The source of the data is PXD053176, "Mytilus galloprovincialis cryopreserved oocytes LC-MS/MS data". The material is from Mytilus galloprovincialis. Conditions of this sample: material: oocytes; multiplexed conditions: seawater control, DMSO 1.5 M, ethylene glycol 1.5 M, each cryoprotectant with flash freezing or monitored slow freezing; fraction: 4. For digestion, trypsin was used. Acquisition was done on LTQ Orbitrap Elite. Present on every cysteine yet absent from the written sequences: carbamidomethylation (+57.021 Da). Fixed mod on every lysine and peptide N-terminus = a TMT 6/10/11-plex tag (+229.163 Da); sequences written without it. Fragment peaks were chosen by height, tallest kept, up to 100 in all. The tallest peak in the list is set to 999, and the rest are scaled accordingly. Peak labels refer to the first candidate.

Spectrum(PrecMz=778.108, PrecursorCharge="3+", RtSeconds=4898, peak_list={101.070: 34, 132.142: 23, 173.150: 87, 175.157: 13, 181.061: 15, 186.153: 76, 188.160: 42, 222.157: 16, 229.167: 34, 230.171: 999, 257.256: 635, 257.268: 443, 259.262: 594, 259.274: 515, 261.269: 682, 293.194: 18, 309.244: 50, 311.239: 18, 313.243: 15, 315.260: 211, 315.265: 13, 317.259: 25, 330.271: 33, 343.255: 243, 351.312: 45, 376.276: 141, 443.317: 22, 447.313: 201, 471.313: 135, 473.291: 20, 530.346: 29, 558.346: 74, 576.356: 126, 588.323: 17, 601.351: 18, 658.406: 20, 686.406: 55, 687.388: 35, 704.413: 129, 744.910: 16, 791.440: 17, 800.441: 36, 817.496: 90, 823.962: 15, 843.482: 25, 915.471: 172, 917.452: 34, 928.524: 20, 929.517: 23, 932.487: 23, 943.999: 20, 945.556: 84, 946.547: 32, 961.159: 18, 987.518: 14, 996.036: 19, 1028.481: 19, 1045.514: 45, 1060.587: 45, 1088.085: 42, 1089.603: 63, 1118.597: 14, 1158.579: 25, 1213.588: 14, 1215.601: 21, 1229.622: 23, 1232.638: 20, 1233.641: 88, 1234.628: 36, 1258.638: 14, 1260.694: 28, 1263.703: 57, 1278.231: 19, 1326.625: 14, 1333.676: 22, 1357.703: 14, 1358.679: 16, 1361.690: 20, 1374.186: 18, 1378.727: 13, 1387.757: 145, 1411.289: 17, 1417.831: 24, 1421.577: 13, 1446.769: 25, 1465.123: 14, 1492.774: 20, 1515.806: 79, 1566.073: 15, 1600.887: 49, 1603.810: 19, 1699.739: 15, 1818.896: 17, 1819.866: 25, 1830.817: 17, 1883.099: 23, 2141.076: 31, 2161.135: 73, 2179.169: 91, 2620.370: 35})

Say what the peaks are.
101.070 -> immonium Q | 230.171 -> intact tag | 315.260 -> a1 | 343.255 -> b1 | 376.276 -> y1 | 443.317 -> a2 | 447.313 -> y2 | 471.313 -> b2 | 530.346 -> a3 | 558.346 -> b3 | 576.356 -> y3 | 588.323 -> int DKD | 601.351 -> int KDQ | 658.406 -> a4 | 686.406 -> b4 | 687.388 -> y4-NH3 | 704.413 -> y4 | 800.441 -> b5 | 817.496 -> y5 | 823.962 -> y10^2 | 915.471 -> b6 | 928.524 -> y6-NH3 | 945.556 -> y6 | 1060.587 -> y7 | 1387.757 -> b8 | 1417.831 -> y8 | 1515.806 -> b9

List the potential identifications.
1. IQSQNDKDQLQEAK (99%)

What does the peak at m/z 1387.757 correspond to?
m/z 1387.757 is due to b8, that is, the first 8 residues (IQSQNDKD), charge 1+.

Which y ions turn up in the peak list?
y1, y2, y3, y4, y5, y6, y7, y8 and y10.

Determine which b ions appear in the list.
b1, b2, b3, b4, b5, b6, b8 and b9.

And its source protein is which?
leucine--tRNA ligase (MGAL_10B060990, A0A8B6HAP3), residues 478 to 491.